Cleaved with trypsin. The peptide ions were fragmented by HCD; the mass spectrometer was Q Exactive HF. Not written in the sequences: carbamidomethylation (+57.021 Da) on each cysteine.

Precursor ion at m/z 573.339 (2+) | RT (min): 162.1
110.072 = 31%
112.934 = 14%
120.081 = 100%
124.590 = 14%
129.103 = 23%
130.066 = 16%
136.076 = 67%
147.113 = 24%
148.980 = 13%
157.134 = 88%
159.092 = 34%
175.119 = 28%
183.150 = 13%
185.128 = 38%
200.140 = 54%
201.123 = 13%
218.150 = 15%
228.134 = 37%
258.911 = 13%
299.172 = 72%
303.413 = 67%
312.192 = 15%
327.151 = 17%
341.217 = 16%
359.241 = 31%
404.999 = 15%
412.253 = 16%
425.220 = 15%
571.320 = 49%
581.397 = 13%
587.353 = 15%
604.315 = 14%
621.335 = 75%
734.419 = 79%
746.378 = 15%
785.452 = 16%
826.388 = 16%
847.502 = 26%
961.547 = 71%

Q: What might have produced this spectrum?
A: {"AINLLFDIAR": "very strong"}

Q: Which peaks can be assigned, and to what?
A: 120.081 (imm(F)) | 157.134 (a2) | 175.119 (y1) | 185.128 (b2) | 200.140 (internal IN-CO) | 228.134 (internal IN) | 299.172 (b3) | 341.217 (internal INL) | 359.241 (y3) | 412.253 (b4) | 621.335 (y5) | 734.419 (y6) | 847.502 (y7) | 961.547 (y8)

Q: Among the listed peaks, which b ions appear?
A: b2, b3 and b4.

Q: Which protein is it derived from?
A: Protein zer-1 homolog (ZER1, Q7Z7L7), residues 374 to 383.

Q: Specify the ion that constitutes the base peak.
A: Peak at m/z 120.081, assigned imm(F): the immonium ion of phenylalanine.

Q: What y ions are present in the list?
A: y1, y3, y5, y6, y7 and y8.